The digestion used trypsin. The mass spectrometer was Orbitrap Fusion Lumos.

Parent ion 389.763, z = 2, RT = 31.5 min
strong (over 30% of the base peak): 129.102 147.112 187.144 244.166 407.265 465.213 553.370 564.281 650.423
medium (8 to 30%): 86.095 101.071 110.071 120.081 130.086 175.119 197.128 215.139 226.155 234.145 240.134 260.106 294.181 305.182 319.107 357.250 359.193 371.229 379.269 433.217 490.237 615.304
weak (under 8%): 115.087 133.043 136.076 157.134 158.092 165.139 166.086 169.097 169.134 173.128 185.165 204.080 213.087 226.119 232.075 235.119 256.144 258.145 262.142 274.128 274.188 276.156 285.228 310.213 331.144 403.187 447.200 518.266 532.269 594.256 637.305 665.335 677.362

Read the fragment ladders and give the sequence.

Precursor (2+) at m/z 389.763: neutral mass 777.511 Da.

From a start of water plus a proton (19.018), the y ions read from the C-terminal end:
y1 147.112: +128.094 = K
y2 244.166: +97.054 = P
y3 357.250: +113.084 = L/I
y5 553.370: +196.120 = a gap, perhaps P + V
y6 650.423: +97.053 = P
Difference between MH+ and the last y ion: 128.10 = K

So far the sequence reads KP<196.120>LPK, with masses in place of the unread parts. Any L could be I.

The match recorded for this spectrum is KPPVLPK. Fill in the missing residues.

196.120 Da is PV, whose residues add up to 196.121.
Total: 777.511 Da calculated, 777.511 Da from the precursor.

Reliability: near certain
Fragment matches: 147.112 [y1 +K], 244.166 [y2 +P], 357.250 [y3 +L], 553.370 [y5 +PV], 650.423 [y6 +P], 226.155 [b2 +KP], 129.102 [y1-H2O], 130.086 [y1-NH3], 294.181 [internal-PPV], 310.213 [internal-PVL], 407.265 [internal-PPVL], 86.095 [imm. L/I]
Probably co-isolated: TLVC(+57.02)ASK, charge 2, m/z 389.71; its peaks: 215.139 [b2], 234.145 [y2], 305.182 [y3], 465.213 [y4], 564.281 [y5], 677.362 [y6]